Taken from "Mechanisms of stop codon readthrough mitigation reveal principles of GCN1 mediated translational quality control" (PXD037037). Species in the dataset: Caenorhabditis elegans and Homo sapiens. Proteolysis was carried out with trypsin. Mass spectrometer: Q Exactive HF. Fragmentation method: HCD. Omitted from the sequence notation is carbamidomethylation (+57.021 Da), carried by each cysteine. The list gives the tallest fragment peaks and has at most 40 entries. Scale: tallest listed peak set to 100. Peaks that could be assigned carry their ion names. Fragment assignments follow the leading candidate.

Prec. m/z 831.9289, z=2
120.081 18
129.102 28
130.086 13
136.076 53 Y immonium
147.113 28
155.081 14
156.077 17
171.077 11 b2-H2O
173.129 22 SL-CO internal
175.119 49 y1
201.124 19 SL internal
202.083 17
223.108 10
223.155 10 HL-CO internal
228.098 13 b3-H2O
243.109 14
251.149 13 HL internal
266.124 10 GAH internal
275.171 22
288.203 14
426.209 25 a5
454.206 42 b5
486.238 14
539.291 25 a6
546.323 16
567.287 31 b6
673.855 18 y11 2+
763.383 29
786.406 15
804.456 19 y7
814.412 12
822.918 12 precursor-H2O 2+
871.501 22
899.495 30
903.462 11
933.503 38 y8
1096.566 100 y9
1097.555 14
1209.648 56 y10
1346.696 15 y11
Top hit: STGAHLYESLTLQSR
Match probability: 90%
PTMs: none
Elemental formula: C71H115N21O25
Error: +3.6 ppm
Matched intensity: 62%
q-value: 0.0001
Protein: Innexin (inx-13, O44887)
Organism: Caenorhabditis elegans
Precursor neutral mass: 1661.843 Da